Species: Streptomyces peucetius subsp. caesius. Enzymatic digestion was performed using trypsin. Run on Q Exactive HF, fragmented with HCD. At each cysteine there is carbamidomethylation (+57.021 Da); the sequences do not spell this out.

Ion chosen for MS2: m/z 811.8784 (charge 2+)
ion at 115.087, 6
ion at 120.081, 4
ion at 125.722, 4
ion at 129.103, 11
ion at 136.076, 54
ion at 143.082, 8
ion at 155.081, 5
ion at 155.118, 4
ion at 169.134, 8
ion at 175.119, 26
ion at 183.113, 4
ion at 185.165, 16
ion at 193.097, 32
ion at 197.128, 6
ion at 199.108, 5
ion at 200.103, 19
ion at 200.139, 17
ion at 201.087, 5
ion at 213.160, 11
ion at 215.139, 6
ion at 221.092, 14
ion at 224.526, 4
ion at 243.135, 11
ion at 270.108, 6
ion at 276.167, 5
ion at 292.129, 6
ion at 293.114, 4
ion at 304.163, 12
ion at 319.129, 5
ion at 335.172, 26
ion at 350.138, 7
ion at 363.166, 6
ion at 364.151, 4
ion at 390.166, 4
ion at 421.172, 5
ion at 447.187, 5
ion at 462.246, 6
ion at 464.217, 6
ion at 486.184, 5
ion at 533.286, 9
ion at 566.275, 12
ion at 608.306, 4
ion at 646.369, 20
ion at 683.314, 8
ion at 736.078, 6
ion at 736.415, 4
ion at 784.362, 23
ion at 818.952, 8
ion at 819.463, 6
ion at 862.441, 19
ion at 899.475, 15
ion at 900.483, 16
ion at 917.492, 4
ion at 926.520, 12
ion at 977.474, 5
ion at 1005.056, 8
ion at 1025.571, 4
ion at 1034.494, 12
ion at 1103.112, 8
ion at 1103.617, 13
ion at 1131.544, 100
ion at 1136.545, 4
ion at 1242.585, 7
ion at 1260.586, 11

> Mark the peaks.
175.119 is y1 | 276.167 is y2 | 462.246 is y3 | 533.286 is y4 | 646.369 is y5 | 862.441 is y7 | 977.474 is y8 | 1034.494 is y9 | 1131.544 is y10 | 566.275 is y10^2 | 1260.586 is y11 | 143.082 is b2 | 200.103 is b3 | 363.166 is b4 | 1242.585 is y11-H2O | 115.087 is a2 | 335.172 is a4 | 155.081 is int PG | 193.097 is int GY-CO | 221.092 is int GY | 270.108 is int PGD | 292.129 is int AGY | 293.114 is int YE | 350.138 is int GYE | 390.166 is int YEP | 421.172 is int AGYE | 447.187 is int GYEP | 486.184 is int PGDTD | 136.076 is imm Y

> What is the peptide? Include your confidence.
AAGYEPGDTDLAWTR (prob. 99%)

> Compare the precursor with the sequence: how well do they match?
m/z calculated: 811.8759. Resulting error: +3.1 ppm.